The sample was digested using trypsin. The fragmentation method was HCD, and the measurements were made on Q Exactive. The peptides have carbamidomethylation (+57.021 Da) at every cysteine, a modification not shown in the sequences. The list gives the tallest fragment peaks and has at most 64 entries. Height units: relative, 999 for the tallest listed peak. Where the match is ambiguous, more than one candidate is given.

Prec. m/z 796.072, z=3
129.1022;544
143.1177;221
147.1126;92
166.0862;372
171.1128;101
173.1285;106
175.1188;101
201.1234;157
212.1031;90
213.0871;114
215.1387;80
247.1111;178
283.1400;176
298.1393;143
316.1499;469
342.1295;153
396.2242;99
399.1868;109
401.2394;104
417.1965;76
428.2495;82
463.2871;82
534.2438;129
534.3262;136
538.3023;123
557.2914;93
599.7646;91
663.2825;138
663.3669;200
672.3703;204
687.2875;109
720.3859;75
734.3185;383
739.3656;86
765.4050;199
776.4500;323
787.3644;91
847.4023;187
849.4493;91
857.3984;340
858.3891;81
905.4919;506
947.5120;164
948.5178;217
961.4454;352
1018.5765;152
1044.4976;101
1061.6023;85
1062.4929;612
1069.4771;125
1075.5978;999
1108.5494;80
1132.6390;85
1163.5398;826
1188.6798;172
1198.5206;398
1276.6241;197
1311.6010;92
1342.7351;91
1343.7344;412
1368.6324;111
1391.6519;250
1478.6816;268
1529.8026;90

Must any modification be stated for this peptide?
None to report.

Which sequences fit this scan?
* AVKEEGQDPDEIGIELEATSKK (confidence 0.99)

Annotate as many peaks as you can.
mz,ion
129.1022,y1-H2O
143.1177,a2
147.1126,y1
171.1128,b2
342.1295,internal PDE
428.2495,b4
463.2871,y4
534.3262,y5
538.3023,y10²⁺
557.2914,b5
599.7646,b11²⁺
663.3669,y6
739.3656,y20³⁺
765.4050,y14²⁺
776.4500,y7
857.3984,b8
905.4919,y8
1018.5765,y9
1044.4976,y19²⁺
1069.4771,b10
1075.5978,y10
1108.5494,y20²⁺
1188.6798,y11
1198.5206,b11
1311.6010,b12
1368.6324,b13
1529.8026,y14